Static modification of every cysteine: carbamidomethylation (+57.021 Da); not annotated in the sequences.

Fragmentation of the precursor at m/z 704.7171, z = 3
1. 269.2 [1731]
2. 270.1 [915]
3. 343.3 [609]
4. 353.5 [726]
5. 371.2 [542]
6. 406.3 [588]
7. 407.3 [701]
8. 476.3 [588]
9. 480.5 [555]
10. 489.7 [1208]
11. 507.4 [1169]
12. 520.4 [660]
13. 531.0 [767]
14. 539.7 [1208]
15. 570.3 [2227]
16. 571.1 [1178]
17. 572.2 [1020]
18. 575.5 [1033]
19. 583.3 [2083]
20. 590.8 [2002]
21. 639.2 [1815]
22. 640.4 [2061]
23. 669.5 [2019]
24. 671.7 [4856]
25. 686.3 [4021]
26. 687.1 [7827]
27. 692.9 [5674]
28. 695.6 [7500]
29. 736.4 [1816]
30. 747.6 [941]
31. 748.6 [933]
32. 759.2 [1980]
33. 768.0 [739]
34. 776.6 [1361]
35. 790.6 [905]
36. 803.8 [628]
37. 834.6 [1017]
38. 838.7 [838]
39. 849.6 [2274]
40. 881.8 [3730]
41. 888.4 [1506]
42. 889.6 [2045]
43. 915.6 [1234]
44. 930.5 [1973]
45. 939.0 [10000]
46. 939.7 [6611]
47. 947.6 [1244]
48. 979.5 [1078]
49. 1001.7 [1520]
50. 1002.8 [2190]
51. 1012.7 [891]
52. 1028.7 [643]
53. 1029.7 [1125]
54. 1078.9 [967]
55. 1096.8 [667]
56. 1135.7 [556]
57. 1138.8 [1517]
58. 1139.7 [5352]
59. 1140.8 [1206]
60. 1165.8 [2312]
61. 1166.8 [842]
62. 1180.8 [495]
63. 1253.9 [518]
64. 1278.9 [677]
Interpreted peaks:
* 371.2 = y3
* 507.4 = y4
* 531.0 = y9-H2O^2
* 539.7 = y9^2
* 583.3 = y10^2
* 671.7 = y17^3
* 736.4 = y6
* 759.2 = y13-H2O^2
* 768.0 = y13^2
* 803.8 = b14^2
* 834.6 = b7
* 849.6 = y7
* 881.8 = y15^2
* 939.0 = y16^2
* 947.6 = b8
* 979.5 = b17^2
* 1078.9 = y9
* 1135.7 = b10
* 1165.8 = y10
* 1166.8 = y10+i
* 1278.9 = y11
Possible identities:
1. VK(+8)DNLQQISTQINDK(+8)SEK(+8) 99%
PTMs: a heavy SILAC label on K2, a heavy SILAC label on K15 and a heavy SILAC label on K18
Formula: C69[13C]18H150N20[15N]6O33
Calculated monoisotopic mass: 2111.1285 Da
Precursor error: +0.5 ppm
Bond coverage: 13 of 17
From protein: Pyridoxal phosphate homeostasis protein (NWMN_1098, A0A0H3K8A7)
Residues: 3-20
Species: Staphylococcus aureus
Neutral mass: 2111.129 Da

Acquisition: This sample is of Staphylococcus aureus subsp. aureus str. Newman origin. Proteolysis was carried out with trypsin. Fragments were measured at unit resolution, so match them within 0.5 m/z.